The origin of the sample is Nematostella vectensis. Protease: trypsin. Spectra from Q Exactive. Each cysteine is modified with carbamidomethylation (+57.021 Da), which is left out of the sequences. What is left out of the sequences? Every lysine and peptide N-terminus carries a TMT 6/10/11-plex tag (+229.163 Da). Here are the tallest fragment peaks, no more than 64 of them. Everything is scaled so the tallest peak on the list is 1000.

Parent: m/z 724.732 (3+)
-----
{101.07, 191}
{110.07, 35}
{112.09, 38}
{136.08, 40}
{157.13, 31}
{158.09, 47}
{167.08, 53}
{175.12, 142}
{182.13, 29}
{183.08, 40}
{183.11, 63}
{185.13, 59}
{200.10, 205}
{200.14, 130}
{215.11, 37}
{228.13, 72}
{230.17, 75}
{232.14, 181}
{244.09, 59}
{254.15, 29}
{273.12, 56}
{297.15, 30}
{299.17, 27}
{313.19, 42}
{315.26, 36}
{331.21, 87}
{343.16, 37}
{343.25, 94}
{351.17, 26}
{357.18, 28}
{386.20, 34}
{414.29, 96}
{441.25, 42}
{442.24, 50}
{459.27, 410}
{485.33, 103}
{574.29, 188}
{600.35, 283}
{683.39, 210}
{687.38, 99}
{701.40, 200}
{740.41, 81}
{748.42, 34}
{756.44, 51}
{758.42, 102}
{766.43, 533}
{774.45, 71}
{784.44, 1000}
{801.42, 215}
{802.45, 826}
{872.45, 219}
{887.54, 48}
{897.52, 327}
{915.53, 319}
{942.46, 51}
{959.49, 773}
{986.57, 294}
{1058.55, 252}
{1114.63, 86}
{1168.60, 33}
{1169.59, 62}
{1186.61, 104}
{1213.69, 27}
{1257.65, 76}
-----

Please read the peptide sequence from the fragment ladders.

From precursor m/z 724.732 and charge 3+, the neutral mass comes to 2171.174 Da.

y ladder from the C-terminus, baseline water + proton = 19.018:
y1 175.12: +156.10 = R
y2 232.14: +57.02 = G
y3 331.21: +99.07 = V
y4 459.27: +128.06 = Q
y5 574.29: +115.02 = D
y6 687.38: +113.09 = L/I
y7 801.42: +114.04 = N
y8 872.45: +71.03 = A
y9 959.49: +87.04 = S
y10 1058.55: +99.06 = V
y11 1186.61: +128.06 = Q
y12 1257.65: +71.04 = A
How far from the last y ion to MH+? 914.53 = an unassigned stretch

b series (read from the N-terminus; start 1.007, a proton):
b1 343.25: +342.24 = L/I with the terminal +229.16
b2 414.29: +71.04 = A
b3 485.33: +71.04 = A
b4 600.35: +115.02 = D
b5 701.40: +101.05 = T
b6 802.45: +101.05 = T
b7 915.53: +113.08 = L/I
b8 986.57: +71.04 = A
b9 1114.63: +128.06 = Q
b10 1213.69: +99.06 = V

The peptide assignment is IAADTTLAQVSANIDQVGR, for which the calculated mass is 2171.175 Da. Telling L from I takes more than these masses.

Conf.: 0.99
Peak assignments:
101.07	imm. Q
112.09	imm. R-NH3
157.13	internal-LA-CO
158.09	y1-NH3
175.12	y1
185.13	internal-LA
200.10	internal-AQ
200.14	internal-QV-CO
215.11	y2-NH3
228.13	internal-QV
230.17	intact tag
232.14	y2
244.09	internal-DQ
273.12	internal-SAN
299.17	internal-AQV
313.19	internal-LAQ
315.26	a1
331.21	y3
343.16	internal-NID
343.25	b1
357.18	internal-IDQ
386.20	internal-AQVS
414.29	b2
441.25	y4-H2O
442.24	y4-NH3
459.27	y4
485.33	b3
574.29	y5
600.35	b4
683.39	b5-H2O
687.38	y6
701.40	b5
774.45	a6
784.44	b6-H2O
801.42	y7
802.45	b6
872.45	y8
887.54	a7
897.52	b7-H2O
915.53	b7
942.46	y9-NH3
959.49	y9
986.57	b8
1058.55	y10
1114.63	b9
1168.60	y11-H2O
1169.59	y11-NH3
1186.61	y11
1213.69	b10
1257.65	y12